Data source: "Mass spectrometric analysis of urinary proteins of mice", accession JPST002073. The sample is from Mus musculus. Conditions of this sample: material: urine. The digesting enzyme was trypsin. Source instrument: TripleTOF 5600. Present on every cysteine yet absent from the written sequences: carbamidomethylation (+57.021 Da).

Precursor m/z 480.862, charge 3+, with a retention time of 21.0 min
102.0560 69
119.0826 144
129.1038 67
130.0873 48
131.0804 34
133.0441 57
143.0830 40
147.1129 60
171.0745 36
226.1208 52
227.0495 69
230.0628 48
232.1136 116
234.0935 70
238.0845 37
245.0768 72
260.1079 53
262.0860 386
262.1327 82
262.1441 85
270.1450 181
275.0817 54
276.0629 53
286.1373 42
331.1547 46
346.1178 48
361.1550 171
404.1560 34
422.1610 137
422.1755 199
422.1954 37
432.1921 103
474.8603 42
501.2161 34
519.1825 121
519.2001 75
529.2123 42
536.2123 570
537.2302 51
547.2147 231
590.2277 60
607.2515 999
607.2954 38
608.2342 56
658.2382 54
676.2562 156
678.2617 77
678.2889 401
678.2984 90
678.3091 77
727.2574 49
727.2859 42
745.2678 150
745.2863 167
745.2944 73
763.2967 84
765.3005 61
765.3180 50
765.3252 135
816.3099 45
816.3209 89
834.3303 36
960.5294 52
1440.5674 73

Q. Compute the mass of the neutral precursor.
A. The m/z less the proton mass (1.00728), all multiplied by 3, is 1439.564 Da.

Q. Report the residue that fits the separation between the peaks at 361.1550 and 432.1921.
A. That is a gap of 71.0371, so it matches alanine (A) (residue mass 71.0371).

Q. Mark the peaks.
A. 147.1129 (y(1)); 262.1441 (y(2)); 422.1755 (y(3)); 536.2123 (y(4)); 607.2515 (y(5)); 678.2889 (y(6)); 765.3180 (y(7)); 262.0860 (b(2)); 361.1550 (b(3)); 432.1921 (b(4)); 547.2147 (b(5)); 676.2562 (b(6)); 763.2967 (b(7)); 834.3303 (b(8)); 129.1038 (y(1)-18); 130.0873 (y(1)-17); 404.1560 (y(3)-18); 519.1825 (y(4)-17); 590.2277 (y(5)-17); 529.2123 (b(5)-18); 745.2863 (b(7)-18); 816.3209 (b(8)-18); 234.0935 (a(2)); 474.8603 (parent-18^3+); 1440.5674 (parent); 143.0830 (internal-AA); 232.1136 (internal-CV-28); 245.0768 (internal-DE); 260.1079 (internal-CV); 275.0817 (internal-NC); 276.0629 (internal-CD); 346.1178 (internal-ANC); 102.0560 (E immonium); 133.0441 (C(cam) immonium)

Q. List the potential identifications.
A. TCVADESAANCDK (99%)

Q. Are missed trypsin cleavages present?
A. None.

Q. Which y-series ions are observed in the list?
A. y1, y2, y3, y4, y5, y6 and y7.

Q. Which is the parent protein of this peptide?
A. Albumin (Alb, P07724), residues 76 to 88.